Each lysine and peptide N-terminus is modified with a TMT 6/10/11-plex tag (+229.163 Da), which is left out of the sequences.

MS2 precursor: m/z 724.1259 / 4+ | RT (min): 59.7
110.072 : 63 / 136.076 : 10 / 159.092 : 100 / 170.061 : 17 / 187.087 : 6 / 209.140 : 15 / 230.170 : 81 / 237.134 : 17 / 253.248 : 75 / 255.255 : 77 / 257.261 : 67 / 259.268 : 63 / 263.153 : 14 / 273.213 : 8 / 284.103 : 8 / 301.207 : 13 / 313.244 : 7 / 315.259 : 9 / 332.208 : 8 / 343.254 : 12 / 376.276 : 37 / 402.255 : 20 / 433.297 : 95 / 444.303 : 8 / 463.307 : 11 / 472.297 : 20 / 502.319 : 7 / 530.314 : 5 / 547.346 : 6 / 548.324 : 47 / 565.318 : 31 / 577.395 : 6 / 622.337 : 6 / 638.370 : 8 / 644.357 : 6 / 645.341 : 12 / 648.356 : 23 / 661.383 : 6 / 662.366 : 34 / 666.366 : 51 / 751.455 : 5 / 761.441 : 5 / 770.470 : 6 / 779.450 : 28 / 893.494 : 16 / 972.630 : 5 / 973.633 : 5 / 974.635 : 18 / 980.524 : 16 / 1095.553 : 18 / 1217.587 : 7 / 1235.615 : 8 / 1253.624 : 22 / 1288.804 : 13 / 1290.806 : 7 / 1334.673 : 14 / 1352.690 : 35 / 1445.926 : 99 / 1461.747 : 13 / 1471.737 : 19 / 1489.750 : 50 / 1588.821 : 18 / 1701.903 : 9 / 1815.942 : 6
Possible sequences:
- ATYTLNSDGTVHVLNETWNN[Deamidated]GK	95%
Theoretical neutral mass: 2892.4659 Da
Precursor mass error: +3.0 ppm
Bond coverage: 18 of 21
Taxon: Pisum sativum
Observed mass: 2892.474 Da
Interpreted peaks: imm(W) (159.09), y2 (433.30), tag ion (230.17), imm(H) (110.07), b4 (666.37), b12 (1489.75), y3 (548.32), y1 (376.28), b11 (1352.69), y4 (662.37), b3 (565.32), b5 (779.45), b4-H2O (648.36), b10 (1253.62), b2 (402.26), b12-H2O (1471.74), b8 (1095.55), b13 (1588.82), int(VH) (237.13), b7 (980.52), b6 (893.49), int(VH-CO) (209.14), b11-H2O (1334.67), a12 (1461.75), b1 (301.21), y4-NH3 (645.34), imm(Y) (136.08), b14 (1701.90), a4 (638.37), b10-H2O (1235.62), a1 (273.21), y4-H2O (644.36), b15 (1815.94), b5-H2O (761.44), y3-H2O (530.31), a5 (751.46)

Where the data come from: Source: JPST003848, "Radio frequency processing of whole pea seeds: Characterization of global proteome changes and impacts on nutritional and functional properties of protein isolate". The specimen is from Lathyrus oleraceus subsp. oleraceus. Sample conditions: material: seed protein isolate. For digestion, trypsin was used. Mass spectrometer used: Q Exactive.